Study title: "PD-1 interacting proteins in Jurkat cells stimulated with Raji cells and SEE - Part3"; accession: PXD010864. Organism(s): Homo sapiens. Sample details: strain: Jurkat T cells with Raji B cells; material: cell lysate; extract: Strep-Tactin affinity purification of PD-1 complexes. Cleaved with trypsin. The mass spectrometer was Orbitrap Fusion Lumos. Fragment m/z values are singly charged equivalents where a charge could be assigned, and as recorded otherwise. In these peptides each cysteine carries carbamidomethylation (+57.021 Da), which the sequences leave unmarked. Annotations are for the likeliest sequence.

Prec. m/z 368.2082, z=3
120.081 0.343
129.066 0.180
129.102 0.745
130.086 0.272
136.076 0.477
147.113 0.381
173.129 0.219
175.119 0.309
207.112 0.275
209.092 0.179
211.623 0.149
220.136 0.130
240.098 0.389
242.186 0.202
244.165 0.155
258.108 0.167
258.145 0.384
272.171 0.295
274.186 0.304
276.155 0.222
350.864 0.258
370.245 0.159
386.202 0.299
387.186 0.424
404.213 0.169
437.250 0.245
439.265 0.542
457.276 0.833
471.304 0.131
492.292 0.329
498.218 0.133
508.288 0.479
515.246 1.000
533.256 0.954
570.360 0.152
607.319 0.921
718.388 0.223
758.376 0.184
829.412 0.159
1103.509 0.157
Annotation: 147.113 y1, 276.155 y2, 404.213 y3, 533.256 y4, 242.186 b2, 370.245 b3, 457.276 b4, 570.360 b5, 129.102 y1-H2O, 130.086 y1-NH3, 258.145 y2-H2O, 386.202 y3-H2O, 387.186 y3-NH3, 515.246 y4-H2O, 439.265 b4-H2O, 220.136 b4-H2O++, 240.098 internal EQ-H2O, 258.108 internal EQ
Interpretation: KLQSLEQEK - very high
Modifications: none | Chemical formula: C47H83N13O17 | Theoretical neutral mass: 1101.6030 Da | Precursor error: -0.2 ppm | Matched intensity: 55% | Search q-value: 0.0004 | Taxon: Homo sapiens | Measured neutral mass: 1101.603 Da | Residues whose order the peaks leave open: K1-L2